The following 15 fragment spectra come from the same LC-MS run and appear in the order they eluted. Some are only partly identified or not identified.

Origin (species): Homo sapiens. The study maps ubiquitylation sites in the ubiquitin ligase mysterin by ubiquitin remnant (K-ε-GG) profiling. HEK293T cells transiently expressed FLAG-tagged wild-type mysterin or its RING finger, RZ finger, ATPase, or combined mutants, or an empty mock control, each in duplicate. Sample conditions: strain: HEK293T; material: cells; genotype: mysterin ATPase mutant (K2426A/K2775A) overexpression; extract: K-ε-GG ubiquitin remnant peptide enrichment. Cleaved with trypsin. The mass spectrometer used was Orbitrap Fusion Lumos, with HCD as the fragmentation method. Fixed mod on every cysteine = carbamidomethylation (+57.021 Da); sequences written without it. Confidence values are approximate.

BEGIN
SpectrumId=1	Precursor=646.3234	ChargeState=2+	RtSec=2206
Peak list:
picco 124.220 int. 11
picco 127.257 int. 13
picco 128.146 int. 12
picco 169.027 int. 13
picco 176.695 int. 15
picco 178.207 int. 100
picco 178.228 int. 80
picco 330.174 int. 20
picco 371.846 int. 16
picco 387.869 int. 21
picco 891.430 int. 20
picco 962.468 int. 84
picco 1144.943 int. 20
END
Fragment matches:
| m/z | ion |
|---|---|
| 891.430 | y7 |
| 962.468 | y8 |
| 330.174 | b2 |
Proposed sequence: SK(gg)ADYTSHLR
Certainty: 60%
Runners-up: none of these, probability 40%

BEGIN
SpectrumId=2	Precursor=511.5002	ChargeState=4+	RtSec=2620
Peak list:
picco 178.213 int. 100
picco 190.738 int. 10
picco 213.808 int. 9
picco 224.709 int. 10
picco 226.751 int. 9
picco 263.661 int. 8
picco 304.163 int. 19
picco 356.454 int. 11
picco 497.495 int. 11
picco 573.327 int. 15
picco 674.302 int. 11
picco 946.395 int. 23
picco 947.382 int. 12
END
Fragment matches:
| m/z | ion |
|---|---|
| 304.163 | y2 |
| 946.395 | y7 |
| 674.302 | y11++ |
Proposed sequence: K(gg)IKDPDASKPEDWDER
Certainty: 25%
Runners-up: KIK(gg)DPDASKPEDWDER, probability 15%; KIKDPDASK(gg)PEDWDER, probability 15%; none of these, probability 45%
The site of the modification is ambiguous.

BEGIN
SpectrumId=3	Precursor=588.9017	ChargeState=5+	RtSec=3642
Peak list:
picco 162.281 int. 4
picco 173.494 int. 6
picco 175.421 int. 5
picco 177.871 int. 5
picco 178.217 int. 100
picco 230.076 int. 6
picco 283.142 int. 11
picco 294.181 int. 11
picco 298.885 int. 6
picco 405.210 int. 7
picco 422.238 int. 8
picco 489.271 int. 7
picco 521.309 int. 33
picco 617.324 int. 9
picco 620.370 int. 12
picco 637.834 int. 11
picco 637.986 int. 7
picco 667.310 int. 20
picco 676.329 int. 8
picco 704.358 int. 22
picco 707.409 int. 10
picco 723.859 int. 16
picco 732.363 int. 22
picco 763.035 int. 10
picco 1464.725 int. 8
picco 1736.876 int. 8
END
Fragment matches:
| m/z | ion |
|---|---|
| 294.181 | y2 |
| 422.238 | y3 |
| 521.309 | y4 |
| 620.370 | y5 |
| 707.409 | y6 |
| 676.329 | b11++ |
| 405.210 | y3-NH3 |
| 667.310 | b11-H2O++ |
Proposed sequence: EGVK(gg)TENNDHINLKVAGQDGSVVQFK
Certainty: 30%
Runners-up: EGVKTENNDHINLK(gg)VAGQDGSVVQFK, probability 30%; none of these, probability 40%
The site of the modification is ambiguous.

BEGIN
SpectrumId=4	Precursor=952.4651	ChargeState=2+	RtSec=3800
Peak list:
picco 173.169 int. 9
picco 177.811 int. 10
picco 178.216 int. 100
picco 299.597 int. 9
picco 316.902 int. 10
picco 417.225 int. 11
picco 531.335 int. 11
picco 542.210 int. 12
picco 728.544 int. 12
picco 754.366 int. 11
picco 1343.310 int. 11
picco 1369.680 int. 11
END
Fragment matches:
| m/z | ion |
|---|---|
| 754.366 | y6 |
| 1369.680 | y10 |
Proposed sequence: GYVQSK(gg)EMIDIYSTR
Certainty: 60%
Runners-up: none of these, probability 40%

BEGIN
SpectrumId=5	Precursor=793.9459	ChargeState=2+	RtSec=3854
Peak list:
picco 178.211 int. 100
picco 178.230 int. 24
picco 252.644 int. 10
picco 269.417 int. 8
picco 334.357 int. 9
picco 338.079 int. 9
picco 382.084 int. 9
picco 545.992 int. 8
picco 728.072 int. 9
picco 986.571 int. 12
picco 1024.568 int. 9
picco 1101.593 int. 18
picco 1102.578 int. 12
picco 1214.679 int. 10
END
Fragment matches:
| m/z | ion |
|---|---|
| 986.571 | y7 |
| 1101.593 | y8 |
| 1214.679 | y9 |
| 1024.568 | b10-H2O |
Proposed sequence: TSIAIDTIINQK(gg)R
Certainty: 90%
Share of listed intensity explained: 20%

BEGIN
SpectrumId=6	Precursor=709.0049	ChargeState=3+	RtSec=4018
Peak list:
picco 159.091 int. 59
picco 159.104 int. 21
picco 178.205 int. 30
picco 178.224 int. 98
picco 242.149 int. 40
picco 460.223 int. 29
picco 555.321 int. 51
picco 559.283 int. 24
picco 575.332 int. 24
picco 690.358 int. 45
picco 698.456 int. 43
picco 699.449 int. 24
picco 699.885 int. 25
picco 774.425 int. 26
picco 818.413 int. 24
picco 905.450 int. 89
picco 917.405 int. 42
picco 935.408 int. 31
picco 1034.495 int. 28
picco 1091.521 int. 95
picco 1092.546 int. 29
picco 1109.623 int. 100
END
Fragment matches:
| m/z | ion |
|---|---|
| 575.332 | y3 |
| 690.358 | y4 |
| 818.413 | y5 |
| 905.450 | y6 |
| 1091.521 | y7 |
| 935.408 | b10 |
| 1034.495 | b11 |
| 917.405 | b10-H2O |
| 159.091 | immonium W |
Proposed sequence: SPVDYGTSAGVWSQDK(gg)WK
Certainty: 90%
Share of listed intensity explained: 45%

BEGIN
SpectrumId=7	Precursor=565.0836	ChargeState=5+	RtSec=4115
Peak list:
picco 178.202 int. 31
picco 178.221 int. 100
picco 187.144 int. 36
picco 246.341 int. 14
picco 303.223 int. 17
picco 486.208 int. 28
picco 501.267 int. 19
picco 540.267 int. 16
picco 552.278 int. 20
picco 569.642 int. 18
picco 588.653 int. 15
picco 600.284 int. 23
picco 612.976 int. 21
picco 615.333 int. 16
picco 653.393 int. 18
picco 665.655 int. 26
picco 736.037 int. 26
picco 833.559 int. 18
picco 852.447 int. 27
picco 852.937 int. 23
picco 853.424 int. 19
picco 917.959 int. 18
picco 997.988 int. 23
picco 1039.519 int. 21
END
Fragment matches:
| m/z | ion |
|---|---|
| 501.267 | y4 |
| 1039.519 | y9 |
| 852.447 | y14++ |
| 917.959 | y15++ |
| 997.988 | y16++ |
| 665.655 | y16+++ |
| 486.208 | b5-H2O |
| 600.284 | b6-NH3 |
Proposed sequence: QGFGNLPICMAK(gg)THLSLSHNPEQK
Certainty: 60%
Runners-up: none of these, probability 40%

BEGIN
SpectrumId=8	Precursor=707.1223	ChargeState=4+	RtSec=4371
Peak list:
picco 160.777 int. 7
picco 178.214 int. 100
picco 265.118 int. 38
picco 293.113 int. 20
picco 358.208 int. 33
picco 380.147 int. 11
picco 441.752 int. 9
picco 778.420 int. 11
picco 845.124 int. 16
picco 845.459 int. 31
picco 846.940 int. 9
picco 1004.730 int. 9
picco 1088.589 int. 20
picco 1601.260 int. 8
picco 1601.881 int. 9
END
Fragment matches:
| m/z | ion |
|---|---|
| 358.208 | y3 |
| 778.420 | y20+++ |
| 845.124 | y22+++ |
| 293.113 | b2 |
| 380.147 | b3 |
| 265.118 | a2 |
| 845.459 | y22+++ M+1 |
Proposed sequence: YESLTDPSKLDSGK(gg)ELHINLIPNK
Certainty: 30%
Runners-up: YESLTDPSK(gg)LDSGKELHINLIPNK, probability 30%; none of these, probability 40%
The site of the modification is ambiguous.

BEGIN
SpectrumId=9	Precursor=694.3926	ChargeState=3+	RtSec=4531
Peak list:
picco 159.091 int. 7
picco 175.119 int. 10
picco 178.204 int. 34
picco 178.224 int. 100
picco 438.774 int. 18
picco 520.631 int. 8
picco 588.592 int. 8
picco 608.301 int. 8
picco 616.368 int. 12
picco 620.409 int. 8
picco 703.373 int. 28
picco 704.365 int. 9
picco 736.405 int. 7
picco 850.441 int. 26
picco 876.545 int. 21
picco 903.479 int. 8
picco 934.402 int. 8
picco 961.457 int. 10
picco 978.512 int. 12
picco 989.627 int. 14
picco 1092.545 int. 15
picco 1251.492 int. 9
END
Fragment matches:
| m/z | ion |
|---|---|
| 175.119 | y1 |
| 703.373 | y6 |
| 850.441 | y7 |
| 1092.545 | y9 |
| 876.545 | b7 |
| 438.774 | b7++ |
| 989.627 | b8 |
| 616.368 | b10++ |
Proposed sequence: RLK(gg)VPPAINQFTQALDR
Certainty: 90%
Share of listed intensity explained: 38%

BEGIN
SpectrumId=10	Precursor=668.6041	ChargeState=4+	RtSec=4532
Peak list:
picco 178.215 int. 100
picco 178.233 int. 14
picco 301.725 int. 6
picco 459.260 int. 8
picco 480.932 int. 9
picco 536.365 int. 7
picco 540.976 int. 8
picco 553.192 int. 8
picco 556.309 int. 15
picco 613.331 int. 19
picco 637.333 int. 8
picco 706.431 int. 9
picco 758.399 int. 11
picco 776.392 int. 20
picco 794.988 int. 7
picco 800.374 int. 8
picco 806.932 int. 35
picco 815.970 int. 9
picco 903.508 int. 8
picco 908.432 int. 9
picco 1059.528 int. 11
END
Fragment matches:
| m/z | ion |
|---|---|
| 459.260 | y5 |
| 556.309 | y6 |
| 613.331 | y7 |
| 776.392 | y8 |
| 758.399 | y14++ |
| 806.932 | y15++ |
| 1059.528 | b9 |
Proposed sequence: EKFENLGIQPPK(gg)GVLMYGPPGTGK
Certainty: 90%
Share of listed intensity explained: 36%

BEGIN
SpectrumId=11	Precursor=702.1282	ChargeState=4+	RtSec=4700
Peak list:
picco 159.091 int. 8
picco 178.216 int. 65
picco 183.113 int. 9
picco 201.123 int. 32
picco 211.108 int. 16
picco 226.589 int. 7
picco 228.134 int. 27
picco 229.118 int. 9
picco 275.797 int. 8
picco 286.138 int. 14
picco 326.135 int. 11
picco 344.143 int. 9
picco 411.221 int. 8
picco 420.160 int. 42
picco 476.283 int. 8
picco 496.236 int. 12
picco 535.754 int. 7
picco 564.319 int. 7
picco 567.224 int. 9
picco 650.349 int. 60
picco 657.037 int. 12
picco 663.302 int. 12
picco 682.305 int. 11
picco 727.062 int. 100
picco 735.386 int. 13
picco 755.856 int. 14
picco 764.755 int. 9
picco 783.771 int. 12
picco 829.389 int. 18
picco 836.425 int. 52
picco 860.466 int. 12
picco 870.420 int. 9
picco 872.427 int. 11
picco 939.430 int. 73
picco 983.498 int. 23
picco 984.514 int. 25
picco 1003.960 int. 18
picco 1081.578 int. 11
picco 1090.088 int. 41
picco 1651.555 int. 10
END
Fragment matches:
| m/z | ion |
|---|---|
| 735.386 | y5 |
| 872.427 | y6 |
| 1090.088 | y18++ |
| 727.062 | y18+++ |
| 764.755 | y19+++ |
| 783.771 | y20+++ |
| 229.118 | b2 |
| 344.143 | b3 |
| 1081.578 | y18-NH3++ |
| 211.108 | b2-H2O |
| 326.135 | b3-H2O |
| 496.236 | b5-H2O |
| 201.123 | a2 |
| 286.138 | int. DIG |
Proposed sequence: EVDIGIPDATGRLEILQIHTK(gg)NMK
Certainty: 80%
Runners-up: EVDIGIPDATGRLEILQIHTKNMK(gg), probability 5%
The site of the modification is ambiguous.

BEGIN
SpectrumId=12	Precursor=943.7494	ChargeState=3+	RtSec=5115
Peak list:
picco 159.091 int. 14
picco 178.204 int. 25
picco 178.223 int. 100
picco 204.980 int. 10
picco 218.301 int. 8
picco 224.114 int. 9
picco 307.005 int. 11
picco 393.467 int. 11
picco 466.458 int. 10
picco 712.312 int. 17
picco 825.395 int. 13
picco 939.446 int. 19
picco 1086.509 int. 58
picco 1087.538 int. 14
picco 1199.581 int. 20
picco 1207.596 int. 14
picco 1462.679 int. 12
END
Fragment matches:
| m/z | ion |
|---|---|
| 712.312 | y6 |
| 825.395 | y7 |
| 939.446 | y8 |
| 1086.509 | y9 |
| 1199.581 | y10 |
Proposed sequence: NEK(gg)CNENYTTDFIFNLYSEEGK
Certainty: 60%
Runners-up: none of these, probability 40%

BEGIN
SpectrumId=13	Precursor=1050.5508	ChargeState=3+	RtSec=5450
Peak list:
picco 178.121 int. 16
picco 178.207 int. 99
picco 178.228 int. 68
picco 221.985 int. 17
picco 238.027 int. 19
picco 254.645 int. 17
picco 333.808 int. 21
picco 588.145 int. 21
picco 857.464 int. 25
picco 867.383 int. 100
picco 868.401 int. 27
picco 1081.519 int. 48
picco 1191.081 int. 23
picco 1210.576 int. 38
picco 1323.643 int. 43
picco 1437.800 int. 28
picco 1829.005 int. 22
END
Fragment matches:
| m/z | ion |
|---|---|
| 867.383 | y7 |
| 1081.519 | y9 |
| 1210.576 | y10 |
| 1323.643 | y11 |
| 857.464 | b15++ |
Proposed sequence: LKPGDLVGVNK(gg)DSYLILETLPTEYDSR
Certainty: 40%
Runners-up: LK(gg)PGDLVGVNKDSYLILETLPTEYDSR, probability 15%; none of these, probability 45%
The site of the modification is ambiguous.

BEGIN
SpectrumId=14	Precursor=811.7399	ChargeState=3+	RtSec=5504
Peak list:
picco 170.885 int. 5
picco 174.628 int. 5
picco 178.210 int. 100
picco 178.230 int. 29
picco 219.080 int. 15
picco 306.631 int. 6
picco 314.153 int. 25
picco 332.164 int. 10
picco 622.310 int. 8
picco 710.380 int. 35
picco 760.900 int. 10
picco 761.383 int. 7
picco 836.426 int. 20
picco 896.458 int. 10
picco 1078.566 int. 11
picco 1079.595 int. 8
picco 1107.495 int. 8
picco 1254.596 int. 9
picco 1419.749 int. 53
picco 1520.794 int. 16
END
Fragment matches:
| m/z | ion |
|---|---|
| 622.310 | y6 |
| 836.426 | y8 |
| 1078.566 | y9 |
| 1419.749 | y12 |
| 710.380 | y12++ |
| 1520.794 | y13 |
| 760.900 | y13++ |
| 896.458 | y16++ |
| 219.080 | b2 |
| 332.164 | b3 |
| 314.153 | b3-H2O |
Proposed sequence: MSLFYAEATPMLK(gg)TLSDATTK
Certainty: 90%
Share of listed intensity explained: 54%

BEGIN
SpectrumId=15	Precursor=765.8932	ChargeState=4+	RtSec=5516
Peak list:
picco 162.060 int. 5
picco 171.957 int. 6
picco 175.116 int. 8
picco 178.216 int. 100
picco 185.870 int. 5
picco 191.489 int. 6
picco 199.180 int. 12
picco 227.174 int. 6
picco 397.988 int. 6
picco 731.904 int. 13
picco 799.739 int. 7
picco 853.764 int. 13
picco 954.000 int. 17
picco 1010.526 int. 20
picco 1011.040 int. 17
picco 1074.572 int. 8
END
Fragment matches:
| m/z | ion |
|---|---|
| 175.116 | y1 |
| 731.904 | y11++ |
| 954.000 | y15++ |
| 1010.526 | y16++ |
| 1074.572 | y17++ |
| 853.764 | y21+++ |
| 227.174 | b2 |
| 199.180 | a2 |
Proposed sequence: LLGSMPENAQIDDDVFDK(gg)INKAMLIR
Certainty: 45%
Runners-up: LLGSMPENAQIDDDVFDKINK(gg)AMLIR, probability 45%
The site of the modification is ambiguous.